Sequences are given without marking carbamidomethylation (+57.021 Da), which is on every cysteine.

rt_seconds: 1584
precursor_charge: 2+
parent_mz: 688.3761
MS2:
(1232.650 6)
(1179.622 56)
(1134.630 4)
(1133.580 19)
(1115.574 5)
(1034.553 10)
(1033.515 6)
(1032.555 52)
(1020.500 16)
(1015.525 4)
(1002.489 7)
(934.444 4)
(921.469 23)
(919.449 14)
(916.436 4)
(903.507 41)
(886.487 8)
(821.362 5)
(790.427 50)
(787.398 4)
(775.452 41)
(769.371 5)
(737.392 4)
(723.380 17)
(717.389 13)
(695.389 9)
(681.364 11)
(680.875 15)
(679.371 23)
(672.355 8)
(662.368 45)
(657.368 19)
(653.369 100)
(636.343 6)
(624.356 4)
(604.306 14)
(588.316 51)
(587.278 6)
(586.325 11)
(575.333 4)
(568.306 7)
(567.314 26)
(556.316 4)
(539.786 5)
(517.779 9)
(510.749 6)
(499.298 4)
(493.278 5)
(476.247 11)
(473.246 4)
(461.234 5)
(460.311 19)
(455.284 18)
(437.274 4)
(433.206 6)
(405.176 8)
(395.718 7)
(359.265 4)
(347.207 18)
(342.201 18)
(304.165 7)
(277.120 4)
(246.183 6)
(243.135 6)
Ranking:
- EIVIMHPGPINR [99%]
Calculated monoisotopic mass: 1374.7442 Da
Explained intensity: 37%
Backbone bonds with an ion: 7 of 11
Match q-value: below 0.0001
Neutral mass: 1374.738 Da
Residues whose order the peaks leave open: E1-I2, P9-R12
Ion assignments:
| m/z | ion |
|---|---|
| 499.298 | y4 |
| 556.316 | y5 |
| 653.369 | y6 |
| 790.427 | y7 |
| 395.718 | y7²⁺ |
| 921.469 | y8 |
| 461.234 | y8²⁺ |
| 1034.553 | y9 |
| 517.779 | y9²⁺ |
| 567.314 | y10²⁺ |
| 243.135 | b2 |
| 342.201 | b3 |
| 455.284 | b4 |
| 586.325 | b5 |
| 723.380 | b6 |
| 636.343 | y6-NH3 |
| 437.274 | b4-H2O |
| 568.306 | b5-H2O |
| 695.389 | a6 |
| 679.371 | parent-H2O²⁺ |

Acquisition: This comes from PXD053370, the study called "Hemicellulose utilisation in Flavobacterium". Species: Flavobacterium sp. F52. Recorded for this sample: strain: DSM2064 (UW101); material: whole cells; medium: minimal A medium with glucose. Cleavage enzyme: trypsin. The instrument in this experiment was Orbitrap Fusion.